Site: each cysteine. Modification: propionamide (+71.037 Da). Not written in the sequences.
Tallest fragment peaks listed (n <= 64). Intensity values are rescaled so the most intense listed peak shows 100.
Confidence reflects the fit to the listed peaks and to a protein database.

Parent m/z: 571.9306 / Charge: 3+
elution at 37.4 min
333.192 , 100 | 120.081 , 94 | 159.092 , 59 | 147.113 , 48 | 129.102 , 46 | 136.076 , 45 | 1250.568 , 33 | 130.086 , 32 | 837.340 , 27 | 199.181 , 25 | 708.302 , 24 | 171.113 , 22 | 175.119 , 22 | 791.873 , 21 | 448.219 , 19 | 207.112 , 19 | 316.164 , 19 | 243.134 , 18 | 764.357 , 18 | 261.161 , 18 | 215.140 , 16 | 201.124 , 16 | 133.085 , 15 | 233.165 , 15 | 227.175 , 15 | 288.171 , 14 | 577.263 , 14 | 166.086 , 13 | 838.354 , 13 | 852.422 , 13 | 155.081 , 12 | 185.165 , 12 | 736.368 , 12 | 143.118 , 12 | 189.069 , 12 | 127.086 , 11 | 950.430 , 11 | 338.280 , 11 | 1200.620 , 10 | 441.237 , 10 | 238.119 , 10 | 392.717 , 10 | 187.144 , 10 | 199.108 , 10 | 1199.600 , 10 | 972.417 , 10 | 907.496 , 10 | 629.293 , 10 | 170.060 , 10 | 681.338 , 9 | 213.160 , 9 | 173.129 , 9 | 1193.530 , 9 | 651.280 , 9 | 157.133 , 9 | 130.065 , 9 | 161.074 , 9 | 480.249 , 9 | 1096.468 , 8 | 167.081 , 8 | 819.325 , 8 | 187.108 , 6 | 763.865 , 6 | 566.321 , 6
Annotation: -
Putative IDs: no reliable match
Measured neutral mass: 1712.770 Da

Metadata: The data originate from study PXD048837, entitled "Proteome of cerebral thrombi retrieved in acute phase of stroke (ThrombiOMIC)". Sample origin: Homo sapiens. Sample details: material: cerebral thrombus; clinical group: acute ischemic stroke with large vessel occlusion; treatment: mechanical thrombectomy; extract: gel portion 130-40 kDa, in-gel tryptic digest. Proteolytic enzyme: trypsin. MS instrument: Q Exactive | fragmentation: HCD.